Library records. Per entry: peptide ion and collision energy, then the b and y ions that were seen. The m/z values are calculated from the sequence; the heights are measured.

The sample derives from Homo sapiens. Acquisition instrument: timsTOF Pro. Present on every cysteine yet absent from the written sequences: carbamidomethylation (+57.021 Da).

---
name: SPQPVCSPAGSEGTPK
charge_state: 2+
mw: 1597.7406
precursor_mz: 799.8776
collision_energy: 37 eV
peak_list:
  244.166: 52  # y2
  313.151: 74  # b3
  402.235: 30  # y4
  410.203: 50  # b4
  509.272: 38  # b5
  531.277: 100  # y5
  669.302: 68  # b6
  675.331: 38  # y7
  756.334: 49  # b7
  843.421: 37  # y9
  930.453: 68  # y10
  1090.483: 33  # y11
  1189.552: 50  # y12
  1197.521: 10  # b12
  1286.604: 46  # y13
  1355.590: 20  # b14

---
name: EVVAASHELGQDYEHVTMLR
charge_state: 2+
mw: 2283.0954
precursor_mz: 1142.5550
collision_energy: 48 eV
peak_list:
  288.203: 33  # y2
  419.243: 15  # y3
  557.293: 35  # b6
  619.360: 42  # y5
  756.419: 100  # y6
  823.394: 15  # b8
  936.479: 39  # b9
  1048.524: 92  # y8
  1121.559: 88  # b11
  1163.551: 71  # y9
  1236.585: 36  # b12

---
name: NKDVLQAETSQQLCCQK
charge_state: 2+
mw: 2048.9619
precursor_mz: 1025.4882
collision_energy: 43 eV
peak_list:
  243.145: 62  # b2
  275.171: 40  # y2
  358.172: 83  # b3
  435.202: 88  # y3
  457.241: 38  # b4
  570.325: 86  # b5
  595.233: 92  # y4
  698.383: 35  # b6
  708.317: 100  # y5
  769.420: 88  # b7
  898.463: 15  # b8
  964.434: 14  # y7
  1086.543: 47  # b10
  1152.514: 39  # y9
  1214.601: 53  # b11
  1281.556: 14  # y10
  1342.660: 15  # b12
  1352.593: 33  # y11
  1455.744: 17  # b13
  1593.736: 21  # y13

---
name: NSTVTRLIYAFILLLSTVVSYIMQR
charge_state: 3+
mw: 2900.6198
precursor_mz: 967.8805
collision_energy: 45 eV
peak_list:
  434.218: 14  # y3
  443.261: 58  # b8++
  503.246: 16  # b5
  547.302: 35  # y4
  560.311: 70  # b10++
  633.846: 83  # b11++
  690.388: 46  # b12++
  710.365: 39  # y5
  746.930: 14  # b13++
  772.431: 68  # b7
  797.397: 90  # y6
  803.472: 71  # b14++
  860.014: 33  # b15++
  885.515: 100  # b8
  896.466: 74  # y7
  903.530: 52  # b16++
  995.534: 32  # y8
  1048.579: 84  # b9
  1096.582: 77  # y9
  1183.614: 35  # y10
  1266.684: 32  # b11
  1409.782: 48  # y12

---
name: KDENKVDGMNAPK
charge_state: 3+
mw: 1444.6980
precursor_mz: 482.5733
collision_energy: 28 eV
peak_list:
  244.129: 62  # b2
  244.166: 46  # y2
  315.203: 61  # y3
  373.172: 31  # b3
  429.246: 27  # y4
  487.215: 25  # b4
  509.237: 97  # b9++
  537.274: 64  # y10++
  560.286: 34  # y5
  566.259: 47  # b10++
  601.795: 56  # y11++
  615.310: 100  # b5
  617.308: 71  # y6
  650.304: 66  # b12++
  659.309: 77  # y12++
  714.378: 60  # b6
  732.334: 69  # y7
  831.403: 41  # y8
  886.427: 44  # b8
  959.498: 12  # y9

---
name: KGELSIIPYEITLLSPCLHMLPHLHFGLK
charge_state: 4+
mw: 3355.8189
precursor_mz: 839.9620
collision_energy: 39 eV
peak_list:
  301.176: 21  # y5++
  315.166: 38  # b3
  317.218: 38  # y3
  419.755: 54  # b8++
  428.250: 48  # b4
  464.287: 32  # y4
  474.774: 31  # y8++
  501.287: 31  # b9++
  515.282: 7  # b5
  565.808: 42  # b10++
  596.837: 14  # y10++
  601.346: 32  # y5
  622.350: 40  # b11++
  628.366: 55  # b6
  665.366: 29  # y11++
  672.874: 14  # b12++
  714.430: 60  # y6
  741.451: 100  # b7
  801.923: 25  # y13++
  838.503: 30  # b8
  850.450: 41  # y14++
  893.966: 16  # y15++
  948.541: 19  # y8
  950.508: 30  # y16++
  1001.567: 75  # b9
  1007.050: 37  # y17++
  1057.574: 33  # y18++
  1061.625: 24  # y9
  1083.087: 34  # b19++
  1114.116: 78  # y19++
  1130.609: 43  # b10
  1178.637: 35  # y20++
  1243.693: 14  # b11
  1308.695: 27  # y22++
  1457.825: 7  # b13

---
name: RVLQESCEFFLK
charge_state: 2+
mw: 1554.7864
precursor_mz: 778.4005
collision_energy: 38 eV
peak_list:
  260.197: 100  # y2
  369.261: 37  # b3
  407.265: 74  # y3
  497.319: 32  # b4
  554.334: 74  # y4
  626.362: 90  # b5
  713.394: 52  # b6
  843.407: 12  # y6
  873.425: 49  # b7
  1002.467: 27  # b8
  1149.536: 14  # b9
  1296.604: 52  # b10
  1300.624: 14  # y10
  1409.688: 44  # b11

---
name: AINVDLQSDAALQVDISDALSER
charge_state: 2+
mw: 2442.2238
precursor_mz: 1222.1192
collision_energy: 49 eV
peak_list:
  391.194: 50  # y3
  398.240: 88  # b4
  575.315: 90  # y5
  754.409: 52  # b7
  777.374: 100  # y7
  841.441: 93  # b8
  1098.543: 17  # b11
  1211.627: 37  # b12

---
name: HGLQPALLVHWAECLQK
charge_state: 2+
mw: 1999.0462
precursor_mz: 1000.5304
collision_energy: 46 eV
peak_list:
  195.088: 56  # b2
  308.172: 61  # b3
  388.255: 14  # y3
  436.230: 100  # b4
  533.283: 29  # b5
  548.286: 33  # y4
  604.320: 43  # b6
  677.329: 22  # y5
  717.404: 35  # b7
  748.366: 8  # y6
  830.488: 21  # b8
  929.557: 24  # b9
  934.445: 27  # y7
  1066.616: 7  # b10
  1071.504: 20  # y8
  1283.656: 34  # y10
  1452.775: 29  # b13
  1564.830: 23  # y13